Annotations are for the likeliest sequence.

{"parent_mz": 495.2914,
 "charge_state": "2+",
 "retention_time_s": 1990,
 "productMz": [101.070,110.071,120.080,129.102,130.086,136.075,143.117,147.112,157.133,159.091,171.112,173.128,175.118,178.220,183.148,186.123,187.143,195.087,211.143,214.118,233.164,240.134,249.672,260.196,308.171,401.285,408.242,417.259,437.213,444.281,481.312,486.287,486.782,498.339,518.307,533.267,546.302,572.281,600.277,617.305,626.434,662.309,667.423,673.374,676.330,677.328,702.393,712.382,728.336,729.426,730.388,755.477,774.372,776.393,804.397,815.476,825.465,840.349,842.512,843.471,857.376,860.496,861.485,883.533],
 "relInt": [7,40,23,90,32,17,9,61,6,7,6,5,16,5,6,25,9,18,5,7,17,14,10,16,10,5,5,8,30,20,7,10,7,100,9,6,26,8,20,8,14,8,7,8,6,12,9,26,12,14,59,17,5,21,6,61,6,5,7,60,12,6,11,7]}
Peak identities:
147.112: y1
260.196: y2
444.281: y4
729.426: y6
842.512: y7
417.259: b3
546.302: b4
730.388: b6
843.471: b7
129.102: y1-H2O
130.086: y1-NH3
712.382: b6-H2O
825.465: b7-H2O
233.164: a2
518.307: a4
702.393: a6
815.476: a7
486.287: precursor-H2O^2
486.782: precursor-NH3^2
120.080: imm F
Top candidate: FIREPSLK
ID confidence: 0.99
PTMs: none
Chemical formula: C46H76N12O12
Theoretical neutral mass: 988.5706 Da
Matched intensity: 50%
Cleavages seen: 6 of 7
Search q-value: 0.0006
Protein match: Alpha-1,3/1,6-mannosyltransferase ALG2 (ALG2, Q9H553)
Position in protein: 376-383
Precursor neutral mass: 988.568 Da
Another precursor seems to contribute: HGIEYQEKPLLR, charge 3, m/z 494.94; its peaks: y1 175.118, b2 195.087, b3 308.171, y3 401.285, b4 437.213, y4 498.339, b5 600.277, y5 626.434, b6 728.336, y6 755.477, b7 857.376, y7 883.533

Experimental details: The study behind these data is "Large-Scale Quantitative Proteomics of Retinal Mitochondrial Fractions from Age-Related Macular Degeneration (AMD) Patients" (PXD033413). The sample originates from Homo sapiens. Sample details: material: retinal pigment epithelium, organelle-enriched fraction; clinical group: early AMD (Minnesota Grading System stage 2). The digest was prepared with trypsin. The peptides were measured on Orbitrap Fusion Lumos.